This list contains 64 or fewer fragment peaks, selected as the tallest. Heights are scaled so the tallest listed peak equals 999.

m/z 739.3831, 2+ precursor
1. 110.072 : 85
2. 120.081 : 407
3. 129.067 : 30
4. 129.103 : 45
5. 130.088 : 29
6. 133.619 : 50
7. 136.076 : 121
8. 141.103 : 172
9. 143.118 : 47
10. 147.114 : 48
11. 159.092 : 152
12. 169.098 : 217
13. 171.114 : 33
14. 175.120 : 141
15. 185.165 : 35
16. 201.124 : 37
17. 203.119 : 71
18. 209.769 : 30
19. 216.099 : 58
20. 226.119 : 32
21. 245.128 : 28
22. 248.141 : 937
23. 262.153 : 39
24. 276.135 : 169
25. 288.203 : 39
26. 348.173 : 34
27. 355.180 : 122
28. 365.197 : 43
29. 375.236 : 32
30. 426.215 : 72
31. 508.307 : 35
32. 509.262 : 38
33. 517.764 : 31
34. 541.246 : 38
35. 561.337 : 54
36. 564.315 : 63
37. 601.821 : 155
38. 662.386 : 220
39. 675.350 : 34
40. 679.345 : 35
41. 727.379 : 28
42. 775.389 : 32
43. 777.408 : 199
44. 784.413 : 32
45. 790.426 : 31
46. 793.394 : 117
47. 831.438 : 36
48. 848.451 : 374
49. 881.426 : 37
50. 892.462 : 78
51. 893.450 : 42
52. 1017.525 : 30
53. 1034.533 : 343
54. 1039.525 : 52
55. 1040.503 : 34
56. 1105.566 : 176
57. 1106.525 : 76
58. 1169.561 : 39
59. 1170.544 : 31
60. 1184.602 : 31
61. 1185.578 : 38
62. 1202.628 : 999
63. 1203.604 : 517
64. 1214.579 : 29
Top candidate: [Carbamidomethyl]-AFPAWADTSVLSR [likely, 70%]
What each peak is: 1202.63 -> y11, 248.14 -> a2, 120.08 -> immonium F, 848.45 -> y8, 1034.53 -> y9, 662.39 -> y6, 169.10 -> internal-PA, 777.41 -> y7, 1105.57 -> y10, 141.10 -> internal-PA-CO, 276.14 -> b2, 601.82 -> y11++, 159.09 -> immonium W, 175.12 -> y1, 355.18 -> b3-H2O, 426.22 -> b4-H2O, 561.34 -> y5, 262.15 -> y2, 509.26 -> y9-NH3++, 541.25 -> internal-PAWAD, 1185.58 -> y11-NH3, 201.12 -> internal-LS, 675.35 -> y12++, 375.24 -> y3, 1184.60 -> y11-H2O, 517.76 -> y9++, 129.07 -> b1, 245.13 -> y2-NH3

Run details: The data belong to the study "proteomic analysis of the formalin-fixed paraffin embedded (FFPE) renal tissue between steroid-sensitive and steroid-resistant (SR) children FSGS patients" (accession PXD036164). Derived from Homo sapiens. The proteins were cleaved with trypsin. The peptide ions were fragmented by HCD; the mass spectrometer was Q Exactive HF.